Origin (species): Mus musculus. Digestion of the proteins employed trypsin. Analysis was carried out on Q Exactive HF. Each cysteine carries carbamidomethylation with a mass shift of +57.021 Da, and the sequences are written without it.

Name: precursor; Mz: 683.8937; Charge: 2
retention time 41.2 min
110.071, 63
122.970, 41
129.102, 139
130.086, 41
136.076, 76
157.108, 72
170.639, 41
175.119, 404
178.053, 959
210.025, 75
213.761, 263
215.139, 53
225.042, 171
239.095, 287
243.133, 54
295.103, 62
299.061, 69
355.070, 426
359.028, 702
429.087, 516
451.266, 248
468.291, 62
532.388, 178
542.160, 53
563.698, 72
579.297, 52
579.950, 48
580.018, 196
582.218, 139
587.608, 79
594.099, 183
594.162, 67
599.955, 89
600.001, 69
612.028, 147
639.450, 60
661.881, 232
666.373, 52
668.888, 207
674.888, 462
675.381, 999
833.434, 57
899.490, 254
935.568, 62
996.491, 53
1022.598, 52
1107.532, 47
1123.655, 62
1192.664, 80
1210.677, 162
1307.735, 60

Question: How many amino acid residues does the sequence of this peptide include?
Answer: Its length is 13 residues.

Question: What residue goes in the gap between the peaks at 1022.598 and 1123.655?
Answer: They sit 101.057 apart, and that matches threonine (T) (residue mass 101.048).

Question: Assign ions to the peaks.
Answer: 175.119 y1 | 468.291 y4 | 935.568 y9 | 1022.598 y10 | 1123.655 y11 | 1210.677 y12 | 899.490 b9 | 1192.664 b12 | 157.108 y1-H2O | 451.266 y4-NH3 | 674.888 precursor-H2O 2+ | 675.381 precursor-NH3 2+

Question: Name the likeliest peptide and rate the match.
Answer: RSTSPIIGSPPVR
Estimated probability: 99%